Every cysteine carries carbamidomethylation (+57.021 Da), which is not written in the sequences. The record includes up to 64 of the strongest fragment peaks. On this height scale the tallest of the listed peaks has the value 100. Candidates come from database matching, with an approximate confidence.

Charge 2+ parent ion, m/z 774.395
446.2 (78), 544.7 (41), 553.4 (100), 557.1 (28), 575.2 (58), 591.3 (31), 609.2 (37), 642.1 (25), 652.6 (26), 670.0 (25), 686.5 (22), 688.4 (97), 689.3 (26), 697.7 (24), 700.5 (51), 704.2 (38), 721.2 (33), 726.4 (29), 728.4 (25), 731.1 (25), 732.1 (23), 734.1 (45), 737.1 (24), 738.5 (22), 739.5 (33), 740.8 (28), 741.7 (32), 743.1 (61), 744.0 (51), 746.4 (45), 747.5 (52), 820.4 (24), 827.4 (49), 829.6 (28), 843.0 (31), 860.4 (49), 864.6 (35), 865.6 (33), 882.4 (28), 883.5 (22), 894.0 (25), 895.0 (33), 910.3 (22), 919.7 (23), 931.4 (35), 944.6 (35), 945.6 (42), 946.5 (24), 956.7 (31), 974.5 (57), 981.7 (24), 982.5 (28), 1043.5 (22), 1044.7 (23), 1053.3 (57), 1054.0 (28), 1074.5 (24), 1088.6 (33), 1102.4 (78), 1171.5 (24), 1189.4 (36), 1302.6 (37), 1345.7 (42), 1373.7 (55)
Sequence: [-17.0265]-QTTENFRLESLAR
Estimated probability: 99%
Molecular formula: C66H106N20O23; Monoisotopic mass: 1546.7740 Da; Backbone bonds with an ion: 9 of 12; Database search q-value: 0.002; Precursor neutral mass: 1546.775 Da; Residues the ladder does not order: Q1-E4
Ion assignments:
y4: 446.2
y5: 575.2
y6: 688.4
y9(2+): 553.4
b5: 557.1
b6: 704.2
b7: 860.4
b9: 1102.4
b10: 1189.4
b11: 1302.6
b12: 1373.7
b10-18: 1171.5
a9: 1074.5
y6 iso1: 689.3

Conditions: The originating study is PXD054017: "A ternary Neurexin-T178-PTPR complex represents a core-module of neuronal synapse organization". Species listed for the study: Mus musculus and Rattus norvegicus. Protease for the digest: trypsin. Ion dissociation was performed by CID. Fragment tolerance: 0.5 m/z.